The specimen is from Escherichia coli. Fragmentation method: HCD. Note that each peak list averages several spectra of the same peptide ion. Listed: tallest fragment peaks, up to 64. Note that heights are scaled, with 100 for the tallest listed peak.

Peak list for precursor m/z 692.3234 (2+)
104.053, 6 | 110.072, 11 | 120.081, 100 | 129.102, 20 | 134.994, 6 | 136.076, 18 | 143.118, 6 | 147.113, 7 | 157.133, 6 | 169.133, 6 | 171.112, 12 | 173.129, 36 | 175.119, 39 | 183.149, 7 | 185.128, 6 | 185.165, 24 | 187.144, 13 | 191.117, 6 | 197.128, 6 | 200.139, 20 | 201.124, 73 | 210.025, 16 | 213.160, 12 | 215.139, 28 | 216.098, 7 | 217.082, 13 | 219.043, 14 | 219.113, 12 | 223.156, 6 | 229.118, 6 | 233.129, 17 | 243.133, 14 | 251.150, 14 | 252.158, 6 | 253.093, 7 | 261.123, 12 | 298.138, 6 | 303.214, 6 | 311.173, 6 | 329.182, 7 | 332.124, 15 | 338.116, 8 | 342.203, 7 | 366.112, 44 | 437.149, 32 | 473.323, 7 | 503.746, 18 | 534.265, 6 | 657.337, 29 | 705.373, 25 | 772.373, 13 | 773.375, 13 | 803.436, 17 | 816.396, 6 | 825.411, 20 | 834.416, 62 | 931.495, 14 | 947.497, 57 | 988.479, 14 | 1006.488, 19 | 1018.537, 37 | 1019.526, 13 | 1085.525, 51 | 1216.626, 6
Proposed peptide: DCFALECEAVKR
Confidence: secure
Next best: none in contention
Mods: none; Formula: C58H94N16O19S2; Calculated monoisotopic mass: 1382.6323 Da; Source protein: Phosphoenolpyruvate synthase (ppsA, P23538); Location: 620-631; Residues the ladder does not order: D1-C2, C7-E8, A9-V10
Peak labels: {"120.081": "imm F", "175.119": "y1", "219.043": "b2", "303.214": "y2", "338.116": "a3", "366.112": "b3", "437.149": "b4", "473.323": "y4", "705.373": "y6", "816.396": "y7-18", "834.416": "y7", "947.497": "y8", "1018.537": "y9", "1019.526": "y9 iso1"}